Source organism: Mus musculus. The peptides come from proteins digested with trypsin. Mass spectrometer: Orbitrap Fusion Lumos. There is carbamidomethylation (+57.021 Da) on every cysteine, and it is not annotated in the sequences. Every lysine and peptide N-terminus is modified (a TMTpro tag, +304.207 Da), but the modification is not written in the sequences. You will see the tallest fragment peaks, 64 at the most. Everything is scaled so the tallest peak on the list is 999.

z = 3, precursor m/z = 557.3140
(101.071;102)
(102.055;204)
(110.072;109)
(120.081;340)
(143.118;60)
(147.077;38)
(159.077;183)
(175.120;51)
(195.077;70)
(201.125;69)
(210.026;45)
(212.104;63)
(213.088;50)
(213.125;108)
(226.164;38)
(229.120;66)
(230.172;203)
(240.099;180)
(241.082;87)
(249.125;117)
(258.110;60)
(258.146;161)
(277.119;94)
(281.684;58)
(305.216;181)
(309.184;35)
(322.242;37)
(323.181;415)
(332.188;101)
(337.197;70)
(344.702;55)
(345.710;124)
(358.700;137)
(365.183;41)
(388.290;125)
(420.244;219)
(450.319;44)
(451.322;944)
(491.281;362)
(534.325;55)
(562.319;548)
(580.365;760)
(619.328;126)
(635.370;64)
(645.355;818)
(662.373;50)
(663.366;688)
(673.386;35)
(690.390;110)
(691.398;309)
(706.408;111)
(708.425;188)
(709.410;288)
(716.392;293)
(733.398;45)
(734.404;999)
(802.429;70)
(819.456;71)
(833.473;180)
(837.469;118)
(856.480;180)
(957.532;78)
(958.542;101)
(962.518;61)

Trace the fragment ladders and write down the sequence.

The precursor appears at m/z 557.3140 with charge 3+; its neutral mass is 1668.920 Da.

Take water plus a proton (19.018) as the start and read the y series from the C-terminus:
y1 451.322: +432.304 = K(+304.21)
y2 580.365: +129.043 = E
y3 708.425: +128.060 = Q
y4 837.469: +129.044 = E
From the final y ion to the full peptide (MH+): 832.46 = an unassigned stretch

b ions, from the N-terminus, starting at a proton (1.007):
b1 420.244: +419.237 = D with the terminal +304.21
b2 491.281: +71.037 = A
b3 562.319: +71.038 = A
b4 663.366: +101.047 = T
b5 734.404: +71.038 = A
b6 833.473: +99.069 = V
b7 962.518: +129.045 = E
Last b ion to MH+ minus water: 689.40 = an unassigned stretch

Calculated mass 1668.918 Da; matched peptide DAATAVEQEK.

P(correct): 0.99
Peak assignments: y1 at 451.322; y1++ at 226.164; y2 at 580.365; y3 at 708.425; y4 at 837.469; b1 at 420.244; b2 at 491.281; b3 at 562.319; b4 at 663.366; b5 at 734.404; b6 at 833.473; b7 at 962.518; y2-H2O++ at 281.684; y3-NH3 at 691.398; y3-H2O++ at 345.710; y4-H2O at 819.456; b4-H2O at 645.355; b5-H2O at 716.392; a3 at 534.325; a4 at 635.370; a5 at 706.408; internal VE-CO at 201.125; internal VE at 229.120; internal EQ-H2O at 240.099; internal EQ at 258.110; imm Q at 101.071; imm E at 102.055; intact tag at 305.216